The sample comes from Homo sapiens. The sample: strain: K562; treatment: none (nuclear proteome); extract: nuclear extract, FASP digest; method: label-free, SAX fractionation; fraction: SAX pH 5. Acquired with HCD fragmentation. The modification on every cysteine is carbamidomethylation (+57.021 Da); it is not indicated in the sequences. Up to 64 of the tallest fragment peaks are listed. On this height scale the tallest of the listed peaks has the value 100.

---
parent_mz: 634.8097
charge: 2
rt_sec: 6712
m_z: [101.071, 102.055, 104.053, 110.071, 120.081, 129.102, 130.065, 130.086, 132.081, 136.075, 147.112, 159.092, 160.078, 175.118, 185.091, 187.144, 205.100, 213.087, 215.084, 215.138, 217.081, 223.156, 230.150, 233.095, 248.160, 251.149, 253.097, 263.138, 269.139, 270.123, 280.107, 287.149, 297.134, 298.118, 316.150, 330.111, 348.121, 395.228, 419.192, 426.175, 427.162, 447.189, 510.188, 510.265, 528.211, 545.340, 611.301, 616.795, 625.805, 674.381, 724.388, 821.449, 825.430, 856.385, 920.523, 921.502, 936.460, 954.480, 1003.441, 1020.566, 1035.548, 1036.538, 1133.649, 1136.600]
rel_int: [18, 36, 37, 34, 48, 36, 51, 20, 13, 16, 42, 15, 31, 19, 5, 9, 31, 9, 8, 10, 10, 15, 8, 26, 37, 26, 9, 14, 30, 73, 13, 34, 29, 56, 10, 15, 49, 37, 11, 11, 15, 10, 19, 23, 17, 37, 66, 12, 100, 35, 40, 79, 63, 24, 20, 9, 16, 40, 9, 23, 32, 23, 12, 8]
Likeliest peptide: QWETLTDFTK 99%
Monoisotopic mass: 1267.6085 Da
Precursor mass error: -2.9 ppm
Protein: DNA/RNA-binding protein KIN17 (KIN, O60870)
Protein positions: 111-120
Protein's organism: Homo sapiens
Neutral mass: 1267.605 Da
Order not fixed by the main ion series: Q1-W2, T6-D7
Peak annotations:
  101.071 a1
  102.055 imm E
  120.081 imm F
  129.102 y1-H2O
  130.086 y1-NH3
  147.112 y1
  159.092 imm W
  187.144 int TL-CO
  215.138 int TL
  217.081 int TD
  230.150 y2-H2O
  248.160 y2
  287.149 a2
  297.134 b2-H2O
  298.118 b2-NH3
  395.228 y3
  426.175 b3-H2O
  427.162 b3-NH3
  528.211 b4-NH3
  611.301 y5
  625.805 precursor-H2O(2+)
  724.388 y6
  825.430 y7
  856.385 b7-H2O
  936.460 y8-H2O
  954.480 y8
  1003.441 b8-H2O